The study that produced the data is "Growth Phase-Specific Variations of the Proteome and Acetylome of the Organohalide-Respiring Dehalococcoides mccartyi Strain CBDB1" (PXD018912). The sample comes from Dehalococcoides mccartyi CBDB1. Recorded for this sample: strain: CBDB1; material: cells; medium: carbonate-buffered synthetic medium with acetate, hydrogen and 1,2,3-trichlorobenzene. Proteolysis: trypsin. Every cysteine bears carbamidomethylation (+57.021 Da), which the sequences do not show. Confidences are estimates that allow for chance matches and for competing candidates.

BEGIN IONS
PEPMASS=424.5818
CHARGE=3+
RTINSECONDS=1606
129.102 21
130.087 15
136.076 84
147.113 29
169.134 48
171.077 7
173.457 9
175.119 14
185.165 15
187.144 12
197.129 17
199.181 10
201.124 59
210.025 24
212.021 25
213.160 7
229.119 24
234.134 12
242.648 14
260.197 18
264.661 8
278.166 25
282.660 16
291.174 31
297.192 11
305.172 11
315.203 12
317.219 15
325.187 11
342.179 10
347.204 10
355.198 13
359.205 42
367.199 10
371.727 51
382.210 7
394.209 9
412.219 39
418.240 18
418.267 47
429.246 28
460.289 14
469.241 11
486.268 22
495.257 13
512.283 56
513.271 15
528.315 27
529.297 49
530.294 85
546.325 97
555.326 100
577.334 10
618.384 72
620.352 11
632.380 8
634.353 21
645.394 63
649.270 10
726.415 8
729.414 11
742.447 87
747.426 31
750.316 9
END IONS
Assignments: {"y1": 147.113, "y2": 260.197, "y3": 317.219, "y4": 418.267, "y5": 546.325, "y6": 645.394, "y7": 742.447, "y7^2+": 371.727, "b3": 315.203, "b4": 429.246, "b5": 530.294, "b7": 726.415, "y1-H2O": 129.102, "y1-NH3": 130.087, "y4-NH3^2+": 201.124, "y5-H2O": 528.315, "y5-NH3": 529.297, "y5-H2O^2+": 264.661, "b3-H2O": 297.192, "b4-NH3": 412.219, "b5-H2O": 512.283, "b5-NH3": 513.271, "b6-H2O^2+": 305.172, "b7-NH3^2+": 355.198, "PV-CO internal": 169.134, "PV internal": 197.129, "PVQ internal": 325.187}
Potential peptides:
#1 KSVNTPVQTGIK: 0.99
PTMs: none; Elemental formula: C55H98N16O18; Precursor mass error: -0.7 ppm; Share of listed intensity explained: 55%; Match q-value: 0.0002; Source protein: ATP synthase subunit alpha (atpA, Q3ZZT9); Protein positions: 140-151; Neutral mass: 1270.724 Da